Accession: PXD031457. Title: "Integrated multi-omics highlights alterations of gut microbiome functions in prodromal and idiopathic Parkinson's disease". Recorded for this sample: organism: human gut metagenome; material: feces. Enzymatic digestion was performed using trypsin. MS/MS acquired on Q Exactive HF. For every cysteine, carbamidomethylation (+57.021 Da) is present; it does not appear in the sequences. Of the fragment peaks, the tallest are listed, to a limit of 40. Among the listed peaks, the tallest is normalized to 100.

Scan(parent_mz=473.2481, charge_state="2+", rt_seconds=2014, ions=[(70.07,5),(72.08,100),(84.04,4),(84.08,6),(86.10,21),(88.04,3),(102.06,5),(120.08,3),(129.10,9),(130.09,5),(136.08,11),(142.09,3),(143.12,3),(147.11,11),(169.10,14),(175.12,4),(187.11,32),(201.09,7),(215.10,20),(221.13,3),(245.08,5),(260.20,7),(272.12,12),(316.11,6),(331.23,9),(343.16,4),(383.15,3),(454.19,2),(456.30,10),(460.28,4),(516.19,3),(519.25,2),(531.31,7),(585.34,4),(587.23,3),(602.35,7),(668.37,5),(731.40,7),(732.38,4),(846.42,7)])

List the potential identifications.
* VDEAAEALK [almost certain]

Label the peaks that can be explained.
{"72.08": "V immonium", "84.04": "E-H2O immonium", "84.08": "K-NH3 immonium", "86.10": "L/I immonium", "88.04": "D immonium", "102.06": "E immonium", "129.10": "y1-H2O", "130.09": "y1-NH3", "147.11": "y1", "187.11": "a2", "201.09": "internal EA", "215.10": "b2", "245.08": "internal DE", "260.20": "y2", "272.12": "internal EAA", "316.11": "internal DEA", "331.23": "y3", "343.16": "internal AAEA", "460.28": "y4", "531.31": "y5", "602.35": "y6", "731.40": "y7", "846.42": "y8"}

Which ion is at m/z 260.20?
m/z 260.20 is identified as y2, representing the last 2 residues (LK), charge 1+.